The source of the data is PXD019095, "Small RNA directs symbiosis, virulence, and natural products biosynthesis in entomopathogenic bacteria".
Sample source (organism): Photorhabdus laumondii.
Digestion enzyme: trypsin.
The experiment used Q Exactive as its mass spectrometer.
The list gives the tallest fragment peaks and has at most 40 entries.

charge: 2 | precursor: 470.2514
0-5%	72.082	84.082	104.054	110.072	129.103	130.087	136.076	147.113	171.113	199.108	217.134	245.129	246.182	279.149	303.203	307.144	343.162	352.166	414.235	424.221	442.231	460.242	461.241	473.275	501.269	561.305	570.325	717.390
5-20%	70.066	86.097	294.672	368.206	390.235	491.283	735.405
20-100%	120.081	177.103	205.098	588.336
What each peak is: 147.113: y1; 246.182: y2; 303.203: y3; 390.235: y4; 491.283: y5; 588.336: y6; 294.672: y6^2; 735.405: y7; 368.206: y7^2; 205.098: b2; 352.166: b3; 129.103: y1-H2O; 130.087: y1-NH3; 473.275: y5-H2O; 570.325: y6-H2O; 717.390: y7-H2O; 177.103: a2; 461.241: precursor-H2O^2; 171.113: internal PT-CO; 199.108: internal PT; 217.134: internal FP-CO; 245.129: internal FP; 343.162: internal PTSG; 442.231: internal PTSGV; 70.066: P immonium; 72.082: V immonium; 84.082: K-NH3 immonium; 120.081: F immonium
First choice: GFFPTSGVK - very high
Mods: none; Formula: C45H66N10O12; Precursor mass error: +2.2 ppm; Matched intensity: 92%; Bond coverage: 7 of 8; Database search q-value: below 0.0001; Species: Photorhabdus laumondii; Measured neutral mass: 938.488 Da; Residues whose order the peaks leave open: G1-F2